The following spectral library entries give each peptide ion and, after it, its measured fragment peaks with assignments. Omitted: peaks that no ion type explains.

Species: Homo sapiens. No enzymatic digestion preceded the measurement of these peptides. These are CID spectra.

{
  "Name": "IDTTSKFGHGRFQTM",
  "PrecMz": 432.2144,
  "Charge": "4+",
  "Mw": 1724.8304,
  "mz_values": [150.058,201.123,229.118,251.105,329.834,388.207,466.230,492.586,494.244,499.915,526.268,538.257,540.758,648.320,665.838,682.344,689.838,698.845,699.343],
  "intensity_values": [3,3,4,2,2,2,1,9,8,21,40,100,2,4,2,1,2,4,4],
  "ann": ["y1","a2","b2","y2","b9+++","b7-H2O++","y12+++","b13+++","b9++","y13+++","b14+++","y14+++","y9++","y11++","b12-NH3++","y5","y12-H2O++","y12++","y12++ iso1"]
}
Confidence: confident